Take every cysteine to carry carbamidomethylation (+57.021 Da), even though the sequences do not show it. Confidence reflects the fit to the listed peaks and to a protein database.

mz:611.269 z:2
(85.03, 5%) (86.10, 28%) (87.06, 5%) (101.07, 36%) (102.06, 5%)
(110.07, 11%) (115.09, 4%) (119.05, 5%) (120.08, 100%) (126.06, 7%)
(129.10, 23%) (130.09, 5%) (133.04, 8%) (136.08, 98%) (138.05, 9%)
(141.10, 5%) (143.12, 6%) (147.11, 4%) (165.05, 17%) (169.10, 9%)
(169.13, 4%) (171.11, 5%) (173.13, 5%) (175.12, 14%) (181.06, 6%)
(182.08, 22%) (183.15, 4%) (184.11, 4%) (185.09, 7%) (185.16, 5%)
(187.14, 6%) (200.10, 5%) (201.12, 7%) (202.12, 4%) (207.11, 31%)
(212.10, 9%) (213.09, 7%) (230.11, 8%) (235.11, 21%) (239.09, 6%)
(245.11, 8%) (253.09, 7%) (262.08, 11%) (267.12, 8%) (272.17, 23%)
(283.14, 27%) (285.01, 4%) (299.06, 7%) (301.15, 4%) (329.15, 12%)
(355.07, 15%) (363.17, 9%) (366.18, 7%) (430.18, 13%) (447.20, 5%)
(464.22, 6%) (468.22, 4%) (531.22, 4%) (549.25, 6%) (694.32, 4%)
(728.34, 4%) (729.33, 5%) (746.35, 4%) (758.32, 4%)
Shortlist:
1) YAQTPANM[+15.9949]FY, 80%
2) another sequence or form, 20%
Matched peaks: 87.06 [imm. N], 101.07 [imm. Q], 120.08 [imm. F], 136.08 [imm. Y], 141.10 [int. PA-CO], 169.10 [int. PA], 182.08 [y1], 200.10 [int. AQ], 202.12 [int. QT-CO], 207.11 [a2], 212.10 [int. QT-H2O], 230.11 [int. QT], 235.11 [b2], 262.08 [int. NM[+15.9949]], 283.14 [int. PAN], 301.15 [int. AQT], 329.15 [y2], 363.17 [b3], 430.18 [int. PANM[+15.9949]], 464.22 [b4], 694.32 [y6-CH4SO], 728.34 [b7-H2O], 729.33 [b7-NH3], 746.35 [b7], 758.32 [y6]

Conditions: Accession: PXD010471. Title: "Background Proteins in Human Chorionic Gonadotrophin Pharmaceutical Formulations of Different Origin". Organism: Homo sapiens. Proteins were cut into peptides with trypsin. Peptides were fragmented with HCD and the spectra were recorded on Q Exactive.